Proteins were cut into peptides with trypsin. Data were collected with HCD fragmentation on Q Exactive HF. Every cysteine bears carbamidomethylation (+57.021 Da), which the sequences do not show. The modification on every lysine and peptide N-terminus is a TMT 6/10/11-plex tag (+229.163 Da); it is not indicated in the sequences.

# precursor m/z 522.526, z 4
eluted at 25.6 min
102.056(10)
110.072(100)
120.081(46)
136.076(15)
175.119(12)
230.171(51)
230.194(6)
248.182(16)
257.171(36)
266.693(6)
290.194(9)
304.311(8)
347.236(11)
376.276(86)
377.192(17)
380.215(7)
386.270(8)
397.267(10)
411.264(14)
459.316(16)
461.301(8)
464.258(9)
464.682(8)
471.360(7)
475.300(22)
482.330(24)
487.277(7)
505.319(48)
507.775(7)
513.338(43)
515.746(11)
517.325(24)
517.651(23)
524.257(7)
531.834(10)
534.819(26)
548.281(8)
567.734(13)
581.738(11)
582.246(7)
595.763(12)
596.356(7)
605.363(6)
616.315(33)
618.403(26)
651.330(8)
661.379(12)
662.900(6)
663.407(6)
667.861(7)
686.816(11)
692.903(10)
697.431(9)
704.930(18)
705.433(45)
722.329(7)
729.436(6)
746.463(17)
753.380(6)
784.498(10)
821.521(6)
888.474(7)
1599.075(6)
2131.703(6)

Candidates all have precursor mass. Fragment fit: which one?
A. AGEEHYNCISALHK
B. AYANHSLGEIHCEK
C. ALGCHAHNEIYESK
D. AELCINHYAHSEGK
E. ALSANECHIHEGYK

A

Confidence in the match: 99%
Fragment assignments: 376.276 -> y(1) | 513.338 -> y(2) | 257.171 -> y(2)²⁺ | 784.498 -> y(5) | 667.861 -> y(9)²⁺ | 487.277 -> b(3) | 616.315 -> b(4) | 753.380 -> b(5) | 377.192 -> b(5)²⁺ | 515.746 -> b(7)²⁺ | 595.763 -> b(8)²⁺ | 686.816 -> b(10)-H2O²⁺ | 722.329 -> b(11)-H2O²⁺ | 102.056 -> E immonium | 110.072 -> H immonium | 136.076 -> Y immonium | 230.171 -> whole tag